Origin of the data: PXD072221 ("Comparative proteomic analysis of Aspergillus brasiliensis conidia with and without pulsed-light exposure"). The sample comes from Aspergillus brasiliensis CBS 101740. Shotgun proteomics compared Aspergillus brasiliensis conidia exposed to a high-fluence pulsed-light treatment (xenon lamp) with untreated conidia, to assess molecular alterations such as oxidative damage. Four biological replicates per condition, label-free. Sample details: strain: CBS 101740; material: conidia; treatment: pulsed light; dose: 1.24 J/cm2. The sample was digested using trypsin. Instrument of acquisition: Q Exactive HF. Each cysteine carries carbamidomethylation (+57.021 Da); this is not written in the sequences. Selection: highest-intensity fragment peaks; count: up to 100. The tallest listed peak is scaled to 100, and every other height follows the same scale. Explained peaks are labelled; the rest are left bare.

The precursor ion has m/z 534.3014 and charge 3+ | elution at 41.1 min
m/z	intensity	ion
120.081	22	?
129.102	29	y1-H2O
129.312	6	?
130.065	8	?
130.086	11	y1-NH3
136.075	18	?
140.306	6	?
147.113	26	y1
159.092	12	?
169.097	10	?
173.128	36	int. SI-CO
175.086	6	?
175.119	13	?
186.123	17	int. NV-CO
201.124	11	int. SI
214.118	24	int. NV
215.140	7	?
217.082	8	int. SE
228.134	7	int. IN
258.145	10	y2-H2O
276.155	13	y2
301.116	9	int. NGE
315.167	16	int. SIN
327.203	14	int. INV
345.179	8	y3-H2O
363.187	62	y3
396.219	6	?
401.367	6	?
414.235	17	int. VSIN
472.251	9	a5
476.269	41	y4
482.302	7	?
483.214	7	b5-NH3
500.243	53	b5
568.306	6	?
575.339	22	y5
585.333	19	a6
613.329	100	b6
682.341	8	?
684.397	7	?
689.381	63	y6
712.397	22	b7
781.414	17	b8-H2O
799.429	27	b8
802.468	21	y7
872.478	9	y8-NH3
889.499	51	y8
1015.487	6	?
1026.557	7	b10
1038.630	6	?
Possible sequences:
* KANGEIVSINVISEK | 0.99
Modifications: none; Elemental formula: C69H121N19O24; Calculated monoisotopic mass: 1599.8832 Da; Share of listed intensity explained: 83%; Bond coverage: 10 of 14; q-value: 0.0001; Protein match: 60S ribosomal protein L20 (ASPBRDRAFT_40340, A0A1L9UTL2); Protein positions: 59-73; Precursor neutral mass: 1599.882 Da; Order not fixed by the main ion series: K1-E5